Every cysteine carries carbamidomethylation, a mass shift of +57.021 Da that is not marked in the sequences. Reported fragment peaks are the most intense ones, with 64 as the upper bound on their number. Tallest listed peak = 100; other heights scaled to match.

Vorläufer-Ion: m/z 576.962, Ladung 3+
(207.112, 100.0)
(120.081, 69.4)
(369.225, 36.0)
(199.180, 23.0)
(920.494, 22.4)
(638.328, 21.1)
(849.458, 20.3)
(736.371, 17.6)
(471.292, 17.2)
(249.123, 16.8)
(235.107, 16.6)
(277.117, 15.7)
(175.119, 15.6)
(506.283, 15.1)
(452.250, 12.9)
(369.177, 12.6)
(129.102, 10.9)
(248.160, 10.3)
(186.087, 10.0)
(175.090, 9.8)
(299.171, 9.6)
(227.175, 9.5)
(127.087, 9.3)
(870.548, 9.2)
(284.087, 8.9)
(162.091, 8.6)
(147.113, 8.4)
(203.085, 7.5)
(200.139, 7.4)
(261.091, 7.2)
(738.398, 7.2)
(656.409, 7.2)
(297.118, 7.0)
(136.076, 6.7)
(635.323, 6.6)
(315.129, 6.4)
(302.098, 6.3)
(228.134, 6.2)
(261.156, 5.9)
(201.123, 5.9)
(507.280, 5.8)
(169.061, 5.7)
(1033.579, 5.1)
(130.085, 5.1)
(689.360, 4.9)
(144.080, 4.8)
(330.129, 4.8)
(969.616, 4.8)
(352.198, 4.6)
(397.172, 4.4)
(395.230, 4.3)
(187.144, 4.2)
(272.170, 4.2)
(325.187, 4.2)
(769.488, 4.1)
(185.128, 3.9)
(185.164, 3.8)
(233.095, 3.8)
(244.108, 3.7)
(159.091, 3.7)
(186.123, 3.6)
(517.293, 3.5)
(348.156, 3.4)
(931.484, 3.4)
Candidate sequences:
1. SFFEANLALTEHPPR [99%]
Mods: none
Monoisotopic mass: 1727.8631 Da
Bonds covered: 10 of 14
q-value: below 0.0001
Order taken from the database: S1-F2, F3-N6
Peak labels:
207.112  a_2+
120.081  immonium F
369.225  y_3+
920.494  y_8+
849.458  y_7+
736.371  y_6+
249.123  int. FE-CO
235.107  b_2+
277.117  int. FE
175.119  y_1+
506.283  y_4+
186.087  int. AN
299.171  int. ANL
200.139  int. NL-CO
297.118  int. EAN-H2O
635.323  y_5+
315.129  int. EAN
228.134  int. NL
1033.579  y_9+
352.198  y_3-NH3+
272.170  y_2+
185.128  int. LA
517.293  y_9++
348.156  int. FEA

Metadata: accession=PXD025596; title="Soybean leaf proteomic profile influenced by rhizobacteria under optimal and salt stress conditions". Sample from Glycine max. Recorded for this sample: material: leaf; setting: growth chamber, vermiculite; time: 28 days after planting. The protein sample was treated with trypsin for digestion. Spectra were acquired on Q Exactive HF.